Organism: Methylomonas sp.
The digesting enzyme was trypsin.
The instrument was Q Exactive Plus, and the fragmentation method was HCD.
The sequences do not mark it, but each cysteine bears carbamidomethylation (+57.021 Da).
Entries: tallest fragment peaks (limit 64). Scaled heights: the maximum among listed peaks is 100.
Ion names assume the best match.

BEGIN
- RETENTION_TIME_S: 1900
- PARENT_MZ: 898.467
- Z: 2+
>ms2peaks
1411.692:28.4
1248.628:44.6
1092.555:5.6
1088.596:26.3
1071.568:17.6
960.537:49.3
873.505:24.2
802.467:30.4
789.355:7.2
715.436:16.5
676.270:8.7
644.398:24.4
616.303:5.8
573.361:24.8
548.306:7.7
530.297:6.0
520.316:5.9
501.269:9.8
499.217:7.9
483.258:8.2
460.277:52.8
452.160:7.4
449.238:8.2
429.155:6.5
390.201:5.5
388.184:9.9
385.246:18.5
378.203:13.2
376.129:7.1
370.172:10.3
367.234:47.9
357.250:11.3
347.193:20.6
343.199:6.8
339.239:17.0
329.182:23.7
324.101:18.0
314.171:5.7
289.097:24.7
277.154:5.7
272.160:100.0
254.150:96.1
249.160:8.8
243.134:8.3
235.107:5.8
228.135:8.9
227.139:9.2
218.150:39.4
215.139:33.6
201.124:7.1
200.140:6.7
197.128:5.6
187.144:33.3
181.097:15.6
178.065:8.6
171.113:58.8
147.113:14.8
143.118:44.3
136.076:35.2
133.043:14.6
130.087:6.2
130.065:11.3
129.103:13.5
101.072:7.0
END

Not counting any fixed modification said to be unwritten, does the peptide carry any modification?
None to report.

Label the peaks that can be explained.
101.072 imm Q
129.103 y1-18
130.087 y1-17
133.043 imm C(cam)
136.076 imm Y
143.118 a2
147.113 y1
171.113 b2
187.144 int TL-28
197.128 int TL-18
200.140 y2-18
201.124 y2-17
215.139 int TL
218.150 y2
243.134 int LE
249.160 int LY-28
254.150 b3-18
272.160 b3
277.154 int LY
289.097 int CQ
314.171 int LEA
324.101 int YC
329.182 y3-18
343.199 int SAAI
347.193 y3
357.250 a4
367.234 b4-18
376.129 int CQS
378.203 int TLY
385.246 b4
452.160 int YCQ
460.277 y4
520.316 a5
530.297 b5-18
548.306 b5
573.361 y5
616.303 y12-17^2+
644.398 y6
715.436 y7
802.467 y8
873.505 y9
960.537 y10
1071.568 y11-17
1088.596 y11
1248.628 y12
1411.692 y13

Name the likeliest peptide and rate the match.
AVTLYCQSASAAILEAK
Certainty: 99%